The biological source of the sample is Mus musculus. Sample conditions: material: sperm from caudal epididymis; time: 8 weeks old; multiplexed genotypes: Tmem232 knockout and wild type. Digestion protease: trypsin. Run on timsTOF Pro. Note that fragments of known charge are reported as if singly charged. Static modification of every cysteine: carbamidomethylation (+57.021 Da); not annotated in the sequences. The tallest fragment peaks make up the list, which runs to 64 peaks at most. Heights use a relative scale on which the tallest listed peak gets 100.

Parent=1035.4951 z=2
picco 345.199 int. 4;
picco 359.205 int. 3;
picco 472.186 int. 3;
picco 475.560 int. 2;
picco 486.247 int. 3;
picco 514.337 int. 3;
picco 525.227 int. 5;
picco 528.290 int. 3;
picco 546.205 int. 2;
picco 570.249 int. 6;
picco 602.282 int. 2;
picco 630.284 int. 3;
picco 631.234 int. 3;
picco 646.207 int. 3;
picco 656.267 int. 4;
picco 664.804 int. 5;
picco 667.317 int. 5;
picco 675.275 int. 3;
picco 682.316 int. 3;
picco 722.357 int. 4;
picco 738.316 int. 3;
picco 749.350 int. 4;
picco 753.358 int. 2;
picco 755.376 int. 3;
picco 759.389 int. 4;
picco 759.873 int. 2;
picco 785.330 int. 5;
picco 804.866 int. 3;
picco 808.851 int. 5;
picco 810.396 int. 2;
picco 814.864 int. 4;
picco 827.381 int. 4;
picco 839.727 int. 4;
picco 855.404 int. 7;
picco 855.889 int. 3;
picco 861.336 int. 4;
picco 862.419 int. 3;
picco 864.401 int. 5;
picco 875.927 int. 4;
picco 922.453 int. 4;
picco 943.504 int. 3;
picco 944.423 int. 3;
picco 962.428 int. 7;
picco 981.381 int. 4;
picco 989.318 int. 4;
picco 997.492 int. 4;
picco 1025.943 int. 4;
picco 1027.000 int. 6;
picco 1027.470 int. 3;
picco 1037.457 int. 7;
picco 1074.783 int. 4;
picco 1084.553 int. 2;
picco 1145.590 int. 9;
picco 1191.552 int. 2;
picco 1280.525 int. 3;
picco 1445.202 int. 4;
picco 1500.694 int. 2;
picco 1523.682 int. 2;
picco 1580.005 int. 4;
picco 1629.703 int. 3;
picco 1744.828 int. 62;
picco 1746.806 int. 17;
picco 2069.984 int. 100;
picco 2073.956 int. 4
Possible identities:
  EPVPMQDQGQVLNDTVDGK, probability 60%
  other, probability 40%
Observed mass: 2068.976 Da
Ion assignments: 1145.590 (y11), 1744.828 (y16), 922.453 (y17^2 +V), 682.316 (b6), 864.401 (y16-NH3^2), 1191.552 (b11-H2O), 1027.000 (p-NH3^2), 2069.984 (p), 472.186 (int. PMQD)